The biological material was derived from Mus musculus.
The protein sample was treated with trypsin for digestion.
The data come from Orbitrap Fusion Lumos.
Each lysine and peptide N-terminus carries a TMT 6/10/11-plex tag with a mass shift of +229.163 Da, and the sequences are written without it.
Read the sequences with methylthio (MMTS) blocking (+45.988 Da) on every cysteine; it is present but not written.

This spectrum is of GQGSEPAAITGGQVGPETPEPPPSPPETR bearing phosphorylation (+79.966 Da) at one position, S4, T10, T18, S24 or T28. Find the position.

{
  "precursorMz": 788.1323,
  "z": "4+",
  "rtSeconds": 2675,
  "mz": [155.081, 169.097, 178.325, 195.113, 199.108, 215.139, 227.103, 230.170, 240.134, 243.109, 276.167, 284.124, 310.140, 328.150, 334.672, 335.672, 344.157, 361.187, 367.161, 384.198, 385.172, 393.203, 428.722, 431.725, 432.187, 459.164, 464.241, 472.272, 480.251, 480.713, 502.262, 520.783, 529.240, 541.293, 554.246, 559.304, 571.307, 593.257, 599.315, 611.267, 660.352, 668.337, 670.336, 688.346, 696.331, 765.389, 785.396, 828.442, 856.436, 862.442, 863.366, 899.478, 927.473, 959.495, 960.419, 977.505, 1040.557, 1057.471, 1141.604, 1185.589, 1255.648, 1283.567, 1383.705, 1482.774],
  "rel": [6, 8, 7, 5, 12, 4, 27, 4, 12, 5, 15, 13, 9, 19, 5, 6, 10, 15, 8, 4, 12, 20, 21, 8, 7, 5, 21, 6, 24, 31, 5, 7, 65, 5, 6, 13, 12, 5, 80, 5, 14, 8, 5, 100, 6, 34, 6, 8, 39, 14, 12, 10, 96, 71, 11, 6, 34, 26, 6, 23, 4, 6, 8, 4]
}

The signal assigned to y2 at 276.167, y4 at 502.262 and y5 at 599.315 is compatible with S24 and not with T28. Putting the modification on S24 matches y8++ at 480.713, y9++ at 529.240 and y9 at 1057.471; putting it on T18 does not. Ion evidence (y8++ at 480.713, y9++ at 529.240 and y9 at 1057.471) fits S24, not T10. The site is S24, and the peptide is written GQGSEPAAITGGQVGPETPEPPPS[Phospho]PPETR.

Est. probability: 99%
Explained peaks:
y2 276.167
y4 502.262
y5 599.315
y7 863.366
y7++ 432.187
y8 960.419
y8++ 480.713
y9 1057.471
y9++ 529.240
y11 1283.567
b3 472.272
b4 559.304
b5 688.346
b6 785.396
b7 856.436
b8 927.473
b9 1040.557
b10 1141.604
b12 1255.648
b13 1383.705
b14 1482.774
y6-H3PO4 668.337
y6-H3PO4++ 334.672
y7-H3PO4 765.389
y8-H3PO4 862.442
y8-H3PO4++ 431.725
y9-H3PO4 959.495
y9-H3PO4++ 480.251
y11-H3PO4 1185.589
b4-H2O 541.293
b5-H2O 670.336
a5 660.352
a7 828.442
a8 899.478
internal GP 155.081
internal PA 169.097
internal PP 195.113
internal TP 199.108
internal IT 215.139
internal EP 227.103
internal PAA 240.134
internal GGQ 243.109
internal GPE 284.124
internal PET-H2O 310.140
internal PET 328.150
internal TGGQ 344.157
internal SEPA 385.172
internal PPPS[Phospho] 459.164
internal PETPE 554.246
cleaved tag 230.170